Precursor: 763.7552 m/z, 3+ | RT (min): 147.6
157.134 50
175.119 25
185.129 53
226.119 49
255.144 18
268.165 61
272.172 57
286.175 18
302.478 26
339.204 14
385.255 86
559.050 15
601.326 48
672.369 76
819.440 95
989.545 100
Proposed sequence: ALTYPQLATEVLGLFATDIPR (0.90)
Modified residues: none
Molecular formula: C106H169N25O31
Calculated monoisotopic mass: 2288.2416 Da
Error: +0.9 ppm
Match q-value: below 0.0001
Observed mass: 2288.244 Da
Matched peaks: y1 175.119 | y2 272.172 | y3 385.255 | y5 601.326 | y6 672.369 | y7 819.440 | y9 989.545 | b2 185.129 | b3 286.175 | y2-NH3 255.144 | b3-H2O 268.165 | a2 157.134 | PQ internal 226.119 | PQL internal 339.204

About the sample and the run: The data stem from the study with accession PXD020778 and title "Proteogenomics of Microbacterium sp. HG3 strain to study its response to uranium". The analysed material came from Microbacterium sp. Sample conditions: strain: HG3. Digest: trypsin. The spectra were recorded on Q Exactive HF.